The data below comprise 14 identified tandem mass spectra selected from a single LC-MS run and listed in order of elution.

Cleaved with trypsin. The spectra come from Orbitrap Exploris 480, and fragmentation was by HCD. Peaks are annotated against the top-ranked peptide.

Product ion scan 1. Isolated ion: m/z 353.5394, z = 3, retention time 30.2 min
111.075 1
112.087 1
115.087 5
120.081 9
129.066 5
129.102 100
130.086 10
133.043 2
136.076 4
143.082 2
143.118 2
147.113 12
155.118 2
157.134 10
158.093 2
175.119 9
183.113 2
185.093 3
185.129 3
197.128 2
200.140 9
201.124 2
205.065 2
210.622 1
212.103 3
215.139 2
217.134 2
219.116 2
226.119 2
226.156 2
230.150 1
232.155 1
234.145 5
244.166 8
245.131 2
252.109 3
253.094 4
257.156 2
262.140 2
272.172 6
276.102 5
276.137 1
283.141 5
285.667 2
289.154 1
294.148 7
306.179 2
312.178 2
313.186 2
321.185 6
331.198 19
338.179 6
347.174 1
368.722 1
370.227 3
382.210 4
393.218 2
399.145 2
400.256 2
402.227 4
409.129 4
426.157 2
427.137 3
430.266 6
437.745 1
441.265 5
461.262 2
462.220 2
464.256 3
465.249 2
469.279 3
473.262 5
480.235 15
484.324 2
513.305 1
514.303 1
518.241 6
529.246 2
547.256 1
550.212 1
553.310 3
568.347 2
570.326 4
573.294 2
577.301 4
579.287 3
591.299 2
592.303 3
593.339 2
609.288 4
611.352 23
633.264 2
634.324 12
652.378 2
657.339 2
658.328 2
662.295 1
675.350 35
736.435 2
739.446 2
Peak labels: 129.10 y1-H2O | 130.09 y1-NH3 | 147.11 y1 | 157.13 a2 | 185.13 b2 | 230.15 y2-CH4SO | 232.16 b5-H2O(2+) | 276.14 y2-H2O | 283.14 internal PNA | 294.15 y2 | 306.18 y6-CH4SO(2+) | 338.18 y6(2+) | 370.23 y7-CH4SO(2+) | 382.21 internal PNAV | 393.22 y3 | 400.26 y4-CH4SO | 402.23 y7(2+) | 437.75 y8(2+) | 441.27 y9-CH4SO(2+) | 464.26 y4 | 473.26 y9(2+) | 514.30 y5-CH4SO | 529.25 internal PNAVM[Oxidation] | 611.35 y6-CH4SO | 658.33 y6-NH3 | 675.35 y6 | 739.45 y7-CH4SO
Top candidate: LAAKPNAVM[Oxidation]K
Estimated probability: 99%
PTMs: oxidation on M9
Explained intensity: 50%
Bond coverage: 8 of 9
Likely interfering peptide: AGM[Oxidation]VPSK (2+), giving 129.07 b2 | 234.15 y2 | 276.10 b3 | 331.20 y3 | 430.27 y4 | 577.30 y5 | 634.32 y6

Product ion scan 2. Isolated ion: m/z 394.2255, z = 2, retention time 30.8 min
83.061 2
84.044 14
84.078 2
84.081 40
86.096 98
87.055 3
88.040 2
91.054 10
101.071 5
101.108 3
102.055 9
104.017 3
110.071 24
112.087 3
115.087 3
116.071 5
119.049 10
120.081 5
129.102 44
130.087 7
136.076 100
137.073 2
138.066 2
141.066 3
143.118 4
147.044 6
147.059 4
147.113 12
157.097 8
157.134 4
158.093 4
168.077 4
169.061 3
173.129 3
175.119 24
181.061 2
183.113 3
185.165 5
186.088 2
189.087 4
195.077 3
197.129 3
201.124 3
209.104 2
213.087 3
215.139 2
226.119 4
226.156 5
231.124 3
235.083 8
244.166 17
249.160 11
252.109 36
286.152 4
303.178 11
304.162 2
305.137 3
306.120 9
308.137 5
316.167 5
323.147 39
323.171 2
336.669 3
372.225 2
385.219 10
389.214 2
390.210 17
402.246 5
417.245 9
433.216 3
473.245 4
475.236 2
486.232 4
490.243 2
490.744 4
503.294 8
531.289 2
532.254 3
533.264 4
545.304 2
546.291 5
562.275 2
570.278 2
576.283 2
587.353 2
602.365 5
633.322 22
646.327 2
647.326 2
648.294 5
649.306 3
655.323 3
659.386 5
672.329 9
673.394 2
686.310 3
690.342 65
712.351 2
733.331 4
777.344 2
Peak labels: 84.04 immonium Q-NH3 | 86.10 immonium L/I | 101.07 a1 | 112.09 immonium R-NH3 | 158.09 a2 | 168.08 b2-H2O | 169.06 b2-NH3 | 175.12 y1 | 186.09 b2 | 286.15 y2-NH3 | 303.18 y2 | 385.22 parent-H2O(2+) | 390.21 y3 | 503.29 y4 | 602.37 y5 | 659.39 y6
Top candidate: QGVISQR
Estimated probability: 99%
PTMs: none
Explained intensity: 24%
Bond coverage: 6 of 6

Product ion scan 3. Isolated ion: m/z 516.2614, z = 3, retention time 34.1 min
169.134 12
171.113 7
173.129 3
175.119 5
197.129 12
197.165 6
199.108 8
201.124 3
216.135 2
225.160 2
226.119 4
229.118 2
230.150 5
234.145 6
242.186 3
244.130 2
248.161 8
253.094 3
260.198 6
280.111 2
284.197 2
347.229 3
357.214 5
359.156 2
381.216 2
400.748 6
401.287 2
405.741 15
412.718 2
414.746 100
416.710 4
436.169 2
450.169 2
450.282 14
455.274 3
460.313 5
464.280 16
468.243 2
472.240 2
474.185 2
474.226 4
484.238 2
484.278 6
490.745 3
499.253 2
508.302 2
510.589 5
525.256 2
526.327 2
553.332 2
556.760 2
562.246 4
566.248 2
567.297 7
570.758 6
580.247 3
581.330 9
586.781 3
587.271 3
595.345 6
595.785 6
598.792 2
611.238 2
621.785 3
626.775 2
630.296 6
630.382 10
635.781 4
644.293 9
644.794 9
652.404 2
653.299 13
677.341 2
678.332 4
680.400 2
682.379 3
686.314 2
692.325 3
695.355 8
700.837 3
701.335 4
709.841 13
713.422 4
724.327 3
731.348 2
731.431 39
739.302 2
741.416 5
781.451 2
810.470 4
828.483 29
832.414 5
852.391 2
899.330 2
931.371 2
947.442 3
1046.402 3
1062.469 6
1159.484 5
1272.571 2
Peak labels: 225.16 b2-NH3 | 242.19 b2 | 260.20 y2 | 357.21 b3 | 359.16 internal DKD | 416.71 y6(2+) | 436.17 internal QC[Carbamidomethyl]F | 472.24 internal LDKD | 474.19 internal DKDD | 474.23 y7(2+) | 490.75 b8(2+) | 510.59 parent-NH3(3+) | 562.25 b9-NH3(2+) | 567.30 y4 | 570.76 b9(2+) | 586.78 y9-H2O(2+) | 587.27 y9-NH3(2+) | 595.79 y9(2+) | 635.78 b10-NH3(2+) | 644.29 b10(2+) | 644.79 b10(2+) M+1 | 653.30 y10(2+) | 678.33 y5-NH3 | 692.33 b11-NH3(2+) | 695.36 y5 | 700.84 b11(2+) | 701.34 y11-NH3(2+) | 709.84 y11(2+) | 832.41 y6 | 947.44 y7 | 1062.47 y8
Top candidate: KLDKDDHQC[Carbamidomethyl]FIK
Estimated probability: 99%
PTMs: carbamidomethylation on C9
Explained intensity: 25%
Bond coverage: 11 of 11

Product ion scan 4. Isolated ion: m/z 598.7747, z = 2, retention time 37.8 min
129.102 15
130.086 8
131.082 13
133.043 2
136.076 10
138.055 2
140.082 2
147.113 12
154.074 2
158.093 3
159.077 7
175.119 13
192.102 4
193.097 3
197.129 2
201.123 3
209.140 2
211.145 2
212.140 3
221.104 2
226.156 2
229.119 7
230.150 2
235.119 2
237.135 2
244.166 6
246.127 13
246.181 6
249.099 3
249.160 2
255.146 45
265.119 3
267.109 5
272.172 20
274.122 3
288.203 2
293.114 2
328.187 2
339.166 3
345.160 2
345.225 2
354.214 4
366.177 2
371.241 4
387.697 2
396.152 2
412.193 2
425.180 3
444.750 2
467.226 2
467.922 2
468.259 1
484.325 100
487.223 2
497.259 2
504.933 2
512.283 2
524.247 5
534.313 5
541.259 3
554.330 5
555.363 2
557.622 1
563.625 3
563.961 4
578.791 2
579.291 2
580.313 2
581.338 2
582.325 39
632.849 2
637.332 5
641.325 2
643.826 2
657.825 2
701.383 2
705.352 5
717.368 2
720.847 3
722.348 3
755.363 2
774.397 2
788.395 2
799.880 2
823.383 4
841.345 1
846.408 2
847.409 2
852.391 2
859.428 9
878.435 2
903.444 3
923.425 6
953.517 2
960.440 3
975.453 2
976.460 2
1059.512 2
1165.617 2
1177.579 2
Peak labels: 133.04 a1 | 158.09 y1-NH3 | 175.12 y1 | 246.13 a2 | 274.12 b2 | 288.20 y2 | 345.16 b3 | 345.23 y3 | 705.35 y7 | 788.40 y8-CH4SO | 852.39 y8 | 859.43 y9-CH4SO | 923.43 y9
Top candidate: C[Carbamidomethyl]IAM[Oxidation]GTSDGLR
Estimated probability: 90%
PTMs: carbamidomethylation on C1 and oxidation on M4
Explained intensity: 12%
Bond coverage: 6 of 10

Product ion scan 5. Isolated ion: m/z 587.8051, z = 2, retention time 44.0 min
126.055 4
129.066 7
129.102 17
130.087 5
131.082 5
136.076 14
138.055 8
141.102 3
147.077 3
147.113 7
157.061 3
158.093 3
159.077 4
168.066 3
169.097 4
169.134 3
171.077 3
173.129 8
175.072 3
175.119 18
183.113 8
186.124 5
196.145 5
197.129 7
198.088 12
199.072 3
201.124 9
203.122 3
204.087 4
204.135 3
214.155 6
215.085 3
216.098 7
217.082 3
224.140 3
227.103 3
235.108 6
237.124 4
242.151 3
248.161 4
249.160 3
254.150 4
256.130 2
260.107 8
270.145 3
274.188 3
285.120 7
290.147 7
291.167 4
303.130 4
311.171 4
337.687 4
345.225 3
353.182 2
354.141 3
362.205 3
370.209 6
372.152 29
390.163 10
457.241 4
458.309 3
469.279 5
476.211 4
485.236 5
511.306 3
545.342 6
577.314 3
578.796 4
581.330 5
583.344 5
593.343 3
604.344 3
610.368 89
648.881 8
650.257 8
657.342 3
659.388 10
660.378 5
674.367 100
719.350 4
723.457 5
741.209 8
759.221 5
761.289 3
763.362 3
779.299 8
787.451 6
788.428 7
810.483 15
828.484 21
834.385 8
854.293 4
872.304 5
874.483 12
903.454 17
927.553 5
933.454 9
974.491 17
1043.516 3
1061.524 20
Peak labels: 129.10 y1-H2O | 130.09 y1-NH3 | 147.11 y1 | 186.12 y2-H2O | 204.14 y2 | 214.16 a2 | 224.14 b2-H2O | 242.15 b2 | 291.17 y3 | 362.21 y4 | 578.80 parent-H2O(2+) | 834.39 y8 | 933.45 y9
Top candidate: QIVDEDLASGK
Estimated probability: 90%
PTMs: none
Explained intensity: 10%
Bond coverage: 6 of 10

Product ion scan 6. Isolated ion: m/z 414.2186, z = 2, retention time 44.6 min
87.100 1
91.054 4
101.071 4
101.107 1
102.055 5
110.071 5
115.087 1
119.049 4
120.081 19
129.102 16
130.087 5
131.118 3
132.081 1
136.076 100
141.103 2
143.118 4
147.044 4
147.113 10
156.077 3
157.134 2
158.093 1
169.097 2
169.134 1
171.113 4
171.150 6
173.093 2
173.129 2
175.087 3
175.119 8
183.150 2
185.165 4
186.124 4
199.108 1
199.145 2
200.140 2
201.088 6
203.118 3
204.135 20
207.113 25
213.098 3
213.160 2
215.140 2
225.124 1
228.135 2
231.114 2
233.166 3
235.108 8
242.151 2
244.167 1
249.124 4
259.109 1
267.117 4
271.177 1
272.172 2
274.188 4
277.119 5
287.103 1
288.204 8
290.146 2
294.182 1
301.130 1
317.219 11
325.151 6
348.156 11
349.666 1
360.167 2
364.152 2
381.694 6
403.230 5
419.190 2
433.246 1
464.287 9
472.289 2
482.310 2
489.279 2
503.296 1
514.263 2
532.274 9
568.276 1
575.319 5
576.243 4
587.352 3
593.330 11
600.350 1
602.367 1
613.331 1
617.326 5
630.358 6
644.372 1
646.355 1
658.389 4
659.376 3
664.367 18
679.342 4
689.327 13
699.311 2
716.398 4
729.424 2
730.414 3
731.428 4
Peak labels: 101.11 immonium K | 102.06 immonium E | 120.08 immonium F | 129.10 y1-H2O | 130.09 y1-NH3 | 136.08 immonium Y | 143.12 internal IG-CO | 147.11 y1 | 171.11 internal IG | 173.09 internal AE-CO | 186.12 y2-H2O | 201.09 internal AE | 204.14 y2 | 207.11 a2 | 235.11 b2 | 249.12 internal EF-CO | 259.11 internal EF-H2O | 277.12 internal EF | 317.22 y3 | 348.16 internal AEF | 364.15 b3 | 464.29 y4 | 575.32 y5-H2O | 593.33 y5 | 646.36 y6-H2O | 664.37 y6
Top candidate: YAEFIGK
Estimated probability: 99%
PTMs: none
Explained intensity: 58%
Bond coverage: 6 of 6

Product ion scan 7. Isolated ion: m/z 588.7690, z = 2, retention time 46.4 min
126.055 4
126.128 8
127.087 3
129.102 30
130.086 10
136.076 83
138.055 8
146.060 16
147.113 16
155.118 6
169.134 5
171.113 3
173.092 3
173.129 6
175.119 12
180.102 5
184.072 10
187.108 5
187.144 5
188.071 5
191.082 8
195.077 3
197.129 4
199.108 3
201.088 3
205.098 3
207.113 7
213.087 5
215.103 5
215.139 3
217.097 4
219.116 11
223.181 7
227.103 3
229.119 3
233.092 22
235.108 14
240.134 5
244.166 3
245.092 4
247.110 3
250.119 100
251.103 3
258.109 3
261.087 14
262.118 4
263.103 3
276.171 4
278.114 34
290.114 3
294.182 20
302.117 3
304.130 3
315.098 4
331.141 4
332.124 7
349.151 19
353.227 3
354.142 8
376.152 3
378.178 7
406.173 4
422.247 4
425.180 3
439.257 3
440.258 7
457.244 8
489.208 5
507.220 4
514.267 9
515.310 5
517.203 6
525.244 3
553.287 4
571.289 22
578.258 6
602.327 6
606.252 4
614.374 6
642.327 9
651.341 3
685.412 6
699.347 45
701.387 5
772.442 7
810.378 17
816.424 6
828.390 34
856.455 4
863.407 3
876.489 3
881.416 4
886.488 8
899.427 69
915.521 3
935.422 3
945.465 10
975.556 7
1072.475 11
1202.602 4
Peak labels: 129.10 y1-H2O | 130.09 y1-NH3 | 136.08 immonium Y | 147.11 y1 | 173.09 internal AE-CO | 201.09 internal AE | 207.11 internal YA-CO | 235.11 internal YA | 250.12 a2 | 258.11 internal AEG | 261.09 b2-NH3 | 276.17 y2-H2O | 278.11 b2 | 294.18 y2 | 331.14 b3-H2O | 332.12 b3-NH3 | 349.15 b3 | 425.18 internal GGYF | 457.24 y3 | 514.27 y4 | 517.20 b5-H2O | 571.29 y5 | 578.26 a6 | 606.25 b6 | 642.33 y6 | 699.35 y7 | 810.38 y8-H2O | 828.39 y8 | 881.42 y9-H2O | 899.43 y9
Top candidate: NYAEGAGGYFK
Estimated probability: 99%
PTMs: none
Explained intensity: 62%
Bond coverage: 9 of 10

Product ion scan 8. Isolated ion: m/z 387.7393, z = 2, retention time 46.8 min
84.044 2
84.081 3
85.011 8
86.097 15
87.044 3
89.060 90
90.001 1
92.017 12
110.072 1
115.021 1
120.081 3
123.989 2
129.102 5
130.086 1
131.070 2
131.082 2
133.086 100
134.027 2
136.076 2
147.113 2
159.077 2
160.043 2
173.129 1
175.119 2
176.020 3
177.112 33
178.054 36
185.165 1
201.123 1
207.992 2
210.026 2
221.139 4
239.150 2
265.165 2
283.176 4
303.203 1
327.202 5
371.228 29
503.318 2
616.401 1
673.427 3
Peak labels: 84.08 immonium K-NH3 | 86.10 immonium L/I | 129.10 y1-H2O | 130.09 y1-NH3 | 131.08 a2 | 147.11 y1 | 159.08 b2 | 303.20 y3 | 503.32 y5 | 616.40 y6 | 673.43 y7
Top candidate: TGLSLGVK
Estimated probability: 90%
PTMs: none
Explained intensity: 9%
Bond coverage: 5 of 7

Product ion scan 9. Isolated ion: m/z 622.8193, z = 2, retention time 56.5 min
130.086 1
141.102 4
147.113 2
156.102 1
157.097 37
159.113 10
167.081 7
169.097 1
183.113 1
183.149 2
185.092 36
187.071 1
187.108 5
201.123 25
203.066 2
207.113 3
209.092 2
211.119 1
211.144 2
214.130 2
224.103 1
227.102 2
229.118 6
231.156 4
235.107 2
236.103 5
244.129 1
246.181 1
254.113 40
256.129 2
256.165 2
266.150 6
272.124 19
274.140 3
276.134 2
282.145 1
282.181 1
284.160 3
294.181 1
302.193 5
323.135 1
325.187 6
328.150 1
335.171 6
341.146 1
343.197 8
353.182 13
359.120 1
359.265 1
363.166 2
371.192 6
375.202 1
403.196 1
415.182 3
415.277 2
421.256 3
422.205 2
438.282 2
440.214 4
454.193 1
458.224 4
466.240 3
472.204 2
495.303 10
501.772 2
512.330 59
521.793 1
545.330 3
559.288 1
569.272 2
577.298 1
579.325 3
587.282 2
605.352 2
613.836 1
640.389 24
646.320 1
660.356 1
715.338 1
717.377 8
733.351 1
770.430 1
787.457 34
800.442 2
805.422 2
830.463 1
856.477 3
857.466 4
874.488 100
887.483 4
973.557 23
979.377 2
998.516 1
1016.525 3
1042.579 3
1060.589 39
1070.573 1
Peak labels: 130.09 y1-NH3 | 147.11 y1 | 201.12 a2 | 229.12 b2 | 246.18 y2 | 359.27 y3 | 415.18 b4 | 545.33 y5 | 660.36 y6 | 717.38 y7 | 830.46 y8 | 887.48 y9 | 998.52 y10-H2O | 1016.53 y10
Top candidate: DIEGIGDADLVK
Estimated probability: 90%
PTMs: none
Explained intensity: 9%
Bond coverage: 9 of 11

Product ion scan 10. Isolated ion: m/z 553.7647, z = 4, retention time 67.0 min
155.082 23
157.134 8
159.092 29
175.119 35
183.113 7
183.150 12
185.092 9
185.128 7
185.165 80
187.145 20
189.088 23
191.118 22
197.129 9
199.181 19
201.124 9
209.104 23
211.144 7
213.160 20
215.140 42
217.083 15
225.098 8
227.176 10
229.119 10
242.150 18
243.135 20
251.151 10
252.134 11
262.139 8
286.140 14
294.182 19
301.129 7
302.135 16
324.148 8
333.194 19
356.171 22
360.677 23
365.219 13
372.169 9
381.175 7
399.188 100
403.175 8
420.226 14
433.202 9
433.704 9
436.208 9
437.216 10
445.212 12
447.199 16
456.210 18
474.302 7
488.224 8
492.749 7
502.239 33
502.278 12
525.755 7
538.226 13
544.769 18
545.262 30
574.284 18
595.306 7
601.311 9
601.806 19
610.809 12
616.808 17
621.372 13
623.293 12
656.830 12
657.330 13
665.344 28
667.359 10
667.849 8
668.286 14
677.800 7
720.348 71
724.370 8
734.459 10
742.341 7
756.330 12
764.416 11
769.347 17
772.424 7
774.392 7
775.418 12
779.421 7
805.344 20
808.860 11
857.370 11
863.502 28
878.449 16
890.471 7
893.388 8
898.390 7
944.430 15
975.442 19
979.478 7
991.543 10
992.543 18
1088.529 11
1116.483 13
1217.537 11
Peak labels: 159.09 immonium W | 175.12 y1 | 185.17 a2 | 213.16 b2 | 286.14 internal LDG | 360.68 y5(2+) | 437.22 y3 | 623.29 y4 | 677.80 y11(2+) | 720.35 y5 | 944.43 y7 | 1116.48 y9 | 1217.54 y10
Top candidate: LVLDGVFNHTGDSHPWFDR
Estimated probability: 90%
PTMs: none
Explained intensity: 21%
Bond coverage: 9 of 18

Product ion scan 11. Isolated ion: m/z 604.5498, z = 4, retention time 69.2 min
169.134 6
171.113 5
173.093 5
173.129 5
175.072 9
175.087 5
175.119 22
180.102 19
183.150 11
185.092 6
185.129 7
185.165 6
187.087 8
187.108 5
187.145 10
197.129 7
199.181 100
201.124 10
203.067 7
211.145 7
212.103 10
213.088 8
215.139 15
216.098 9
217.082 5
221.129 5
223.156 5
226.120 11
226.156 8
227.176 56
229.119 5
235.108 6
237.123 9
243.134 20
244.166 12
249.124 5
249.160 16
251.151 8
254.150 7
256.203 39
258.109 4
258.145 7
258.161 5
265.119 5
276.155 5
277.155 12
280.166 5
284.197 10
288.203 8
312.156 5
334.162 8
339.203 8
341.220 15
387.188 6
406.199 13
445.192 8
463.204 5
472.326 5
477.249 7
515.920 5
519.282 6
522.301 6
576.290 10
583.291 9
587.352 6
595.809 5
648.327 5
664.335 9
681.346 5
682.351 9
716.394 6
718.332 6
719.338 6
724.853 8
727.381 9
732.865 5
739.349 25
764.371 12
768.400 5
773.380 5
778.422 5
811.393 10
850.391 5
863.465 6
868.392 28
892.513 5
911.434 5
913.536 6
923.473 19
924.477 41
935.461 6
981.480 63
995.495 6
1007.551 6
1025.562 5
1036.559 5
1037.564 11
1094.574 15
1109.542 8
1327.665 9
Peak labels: 175.12 y1 | 197.13 b2-CH4SO | 288.20 y2 | 472.33 y4 | 587.35 y5 | 664.34 y11(2+) | 716.39 y6 | 732.87 y12(2+) | 863.47 y7 | 935.46 y15(2+) | 1327.67 y11
Top candidate: IM[Oxidation]WVLYEHPETHFEDLALR
Estimated probability: 85%
Runners-up: none of these (prob. 15%)
PTMs: oxidation on M2
Explained intensity: 8%
Bond coverage: 9 of 18

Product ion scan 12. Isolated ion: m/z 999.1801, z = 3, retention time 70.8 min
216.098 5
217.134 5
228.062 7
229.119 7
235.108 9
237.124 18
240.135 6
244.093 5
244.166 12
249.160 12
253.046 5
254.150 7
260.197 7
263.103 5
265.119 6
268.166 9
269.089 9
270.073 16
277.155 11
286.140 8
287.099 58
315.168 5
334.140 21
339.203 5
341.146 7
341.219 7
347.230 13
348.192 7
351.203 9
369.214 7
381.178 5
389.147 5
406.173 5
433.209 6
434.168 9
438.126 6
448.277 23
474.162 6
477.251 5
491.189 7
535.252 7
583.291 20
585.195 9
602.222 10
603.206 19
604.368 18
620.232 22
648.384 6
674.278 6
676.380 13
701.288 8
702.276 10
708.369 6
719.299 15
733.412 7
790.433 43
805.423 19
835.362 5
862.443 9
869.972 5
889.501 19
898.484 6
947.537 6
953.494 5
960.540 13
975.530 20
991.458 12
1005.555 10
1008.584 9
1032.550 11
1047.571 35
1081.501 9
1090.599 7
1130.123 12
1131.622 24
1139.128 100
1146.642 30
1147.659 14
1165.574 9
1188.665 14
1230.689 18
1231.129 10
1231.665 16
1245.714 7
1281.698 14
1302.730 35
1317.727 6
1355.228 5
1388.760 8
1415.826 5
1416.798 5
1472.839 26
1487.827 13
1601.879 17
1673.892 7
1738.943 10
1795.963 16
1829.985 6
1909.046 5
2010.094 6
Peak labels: 229.12 internal EV | 235.11 internal DF-CO | 244.09 internal GEG | 254.15 internal VPG | 260.20 y2 | 263.10 internal DF | 268.17 internal PGI | 269.09 b3-H2O | 270.07 b3-NH3 | 286.14 internal GEV | 287.10 b3 | 334.14 internal FGE | 347.23 y3 | 369.21 internal PGIT | 406.17 a4 | 433.21 internal FGEV | 434.17 b4 | 448.28 y4 | 474.16 b5-NH3 | 491.19 b5 | 602.22 b6-H2O | 603.21 b6-NH3 | 604.37 y6 | 620.23 b6 | 701.29 b7-H2O | 702.28 b7-NH3 | 719.30 b7 | 733.41 y7 | 790.43 y8 | 869.97 y18(2+) | 889.50 y9 | 898.48 y19(2+) | 960.54 y10 | 1005.56 y21(2+) | 1090.60 y23(2+) | 1130.12 y24-H2O(2+) | 1139.13 y24(2+) | 1188.67 y25(2+) | 1281.70 y27(2+) | 1355.23 y28(2+) | 1415.83 y15 | 1472.84 y16 | 1601.88 y17 | 1738.94 y18 | 1795.96 y19 | 1909.05 y20 | 2010.09 y21
Top candidate: NGDFGEVPGITLGHEGVGVVTAVGEGVTSLK
Estimated probability: 99%
PTMs: none
Explained intensity: 55%
Bond coverage: 21 of 30

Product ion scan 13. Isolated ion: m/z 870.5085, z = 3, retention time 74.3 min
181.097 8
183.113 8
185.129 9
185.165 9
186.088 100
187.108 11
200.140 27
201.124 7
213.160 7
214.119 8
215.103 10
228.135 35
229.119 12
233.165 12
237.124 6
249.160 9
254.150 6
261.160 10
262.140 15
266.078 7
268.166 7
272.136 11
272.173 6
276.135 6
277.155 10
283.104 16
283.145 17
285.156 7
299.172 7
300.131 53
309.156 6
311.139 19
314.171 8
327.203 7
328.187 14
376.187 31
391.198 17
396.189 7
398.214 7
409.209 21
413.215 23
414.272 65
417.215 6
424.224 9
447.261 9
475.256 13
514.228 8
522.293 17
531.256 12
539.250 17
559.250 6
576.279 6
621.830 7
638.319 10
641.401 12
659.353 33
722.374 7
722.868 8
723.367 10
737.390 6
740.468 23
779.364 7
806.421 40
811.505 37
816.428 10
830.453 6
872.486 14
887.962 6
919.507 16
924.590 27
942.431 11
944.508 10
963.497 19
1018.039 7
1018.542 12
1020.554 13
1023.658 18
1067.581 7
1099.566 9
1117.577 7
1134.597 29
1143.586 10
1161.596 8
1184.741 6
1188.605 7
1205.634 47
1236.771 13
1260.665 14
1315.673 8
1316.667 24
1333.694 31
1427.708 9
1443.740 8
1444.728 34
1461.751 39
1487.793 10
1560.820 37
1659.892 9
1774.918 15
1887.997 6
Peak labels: 185.13 b2 | 414.27 y4 | 641.40 y6 | 740.47 y7 | 811.51 y8 | 816.43 b8 | 924.59 y9 | 963.50 b9 | 1023.66 y10 | 1143.59 b11-H2O | 1161.60 b11 | 1236.77 y13 | 1260.67 b12 | 1487.79 b15
Top candidate: LAADGLFQFPTVIGGVVLAVNIPGIK
Estimated probability: 99%
PTMs: none
Explained intensity: 18%
Bond coverage: 13 of 25

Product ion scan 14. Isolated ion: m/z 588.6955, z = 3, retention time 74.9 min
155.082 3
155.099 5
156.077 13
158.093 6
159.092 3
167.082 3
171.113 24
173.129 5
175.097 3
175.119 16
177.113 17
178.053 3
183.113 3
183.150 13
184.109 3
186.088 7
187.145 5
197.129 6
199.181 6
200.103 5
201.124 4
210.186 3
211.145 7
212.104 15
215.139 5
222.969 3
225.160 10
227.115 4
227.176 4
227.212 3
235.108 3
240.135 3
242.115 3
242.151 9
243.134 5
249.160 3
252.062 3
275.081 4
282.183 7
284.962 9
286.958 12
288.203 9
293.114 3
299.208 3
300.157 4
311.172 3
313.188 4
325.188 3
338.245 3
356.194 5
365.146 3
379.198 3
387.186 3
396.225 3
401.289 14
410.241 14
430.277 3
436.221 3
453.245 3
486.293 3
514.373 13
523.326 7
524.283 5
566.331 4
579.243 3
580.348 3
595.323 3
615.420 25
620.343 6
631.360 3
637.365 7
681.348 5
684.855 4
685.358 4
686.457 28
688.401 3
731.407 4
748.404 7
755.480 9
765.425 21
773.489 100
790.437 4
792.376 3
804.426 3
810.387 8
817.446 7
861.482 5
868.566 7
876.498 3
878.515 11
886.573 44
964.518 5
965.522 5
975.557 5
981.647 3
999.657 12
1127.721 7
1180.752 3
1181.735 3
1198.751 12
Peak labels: 158.09 y1-NH3 | 171.11 b2 | 173.13 internal LS-CO | 175.12 y1 | 183.11 internal LS-H2O | 183.15 internal PI-CO | 184.11 internal NP-CO | 186.09 internal AN | 187.15 internal TL-CO | 197.13 internal TL-H2O | 199.18 internal IL-CO | 200.10 internal AQ | 201.12 internal LS | 211.15 internal PI | 212.10 internal NP | 215.14 internal TL | 227.18 internal IL | 242.15 b3 | 282.18 internal PIA | 288.20 y2 | 299.21 y5-H2O(2+) | 313.19 internal IAQ | 325.19 internal NPI | 356.19 b4 | 396.23 internal IANP | 401.29 y3 | 410.24 internal PIAQ | 436.22 b5-NH3 | 453.25 b5 | 514.37 y4 | 523.33 internal PIAQI | 566.33 b6 | 615.42 y5 | 620.34 b7-NH3 | 637.37 b7 | 686.46 y6 | 748.40 b8-NH3 | 755.48 y7-H2O | 765.43 b8 | 773.49 y7 | 861.48 b9-NH3 | 868.57 y8-H2O | 878.52 b9 | 886.57 y8 | 981.65 y9-H2O | 999.66 y9 | 1127.72 y10 | 1180.75 y11-H2O | 1181.74 y11-NH3 | 1198.75 y11
Top candidate: GIANPIAQILSATLLLR
Estimated probability: 99%
PTMs: none
Explained intensity: 71%
Bond coverage: 15 of 16